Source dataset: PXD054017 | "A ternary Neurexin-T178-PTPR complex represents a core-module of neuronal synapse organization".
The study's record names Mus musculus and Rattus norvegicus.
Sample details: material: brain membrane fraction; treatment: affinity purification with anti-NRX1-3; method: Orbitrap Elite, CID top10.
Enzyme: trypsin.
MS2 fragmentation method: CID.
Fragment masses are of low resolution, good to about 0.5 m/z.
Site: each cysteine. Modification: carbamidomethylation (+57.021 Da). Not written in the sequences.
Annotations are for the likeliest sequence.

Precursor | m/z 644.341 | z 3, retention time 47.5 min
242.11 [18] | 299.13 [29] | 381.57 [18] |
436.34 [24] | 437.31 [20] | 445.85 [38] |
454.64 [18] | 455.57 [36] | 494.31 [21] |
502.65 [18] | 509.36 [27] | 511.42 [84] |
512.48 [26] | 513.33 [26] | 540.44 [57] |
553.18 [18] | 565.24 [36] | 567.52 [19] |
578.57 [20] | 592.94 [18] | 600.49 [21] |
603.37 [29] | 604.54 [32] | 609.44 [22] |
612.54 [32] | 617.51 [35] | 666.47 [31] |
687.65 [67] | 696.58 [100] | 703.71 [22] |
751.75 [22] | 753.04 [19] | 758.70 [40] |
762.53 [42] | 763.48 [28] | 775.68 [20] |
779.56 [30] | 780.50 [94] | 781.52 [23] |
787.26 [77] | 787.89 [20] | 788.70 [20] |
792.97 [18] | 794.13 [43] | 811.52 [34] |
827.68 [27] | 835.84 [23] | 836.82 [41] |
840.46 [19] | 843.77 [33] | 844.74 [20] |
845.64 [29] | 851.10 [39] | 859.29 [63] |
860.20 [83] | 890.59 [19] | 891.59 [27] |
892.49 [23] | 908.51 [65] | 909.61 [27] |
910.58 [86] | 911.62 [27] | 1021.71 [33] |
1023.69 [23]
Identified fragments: b2 (242.11), y4 (436.34), y9 2+ (511.42), b5 (540.44), y5 (565.24), b11-H2O 2+ (567.52), y6 (666.47), y13 2+ (696.58), y14 2+ (753.04), y7 (780.50), y7 M+1 (781.52), b8 (811.52), y16 2+ (845.64), y8 (908.51), b9 (910.58), b9 M+1 (911.62), y9 (1021.71), b10 (1023.69)
Leading candidate: LQNAIVN[Deamidated]GVLQNTETTSK, 95%
Formula: C81H139N23O31 | Explained intensity: 36% | Residues the ladder does not order: L1-Q2, N3-A4, V6-G8, T15-K18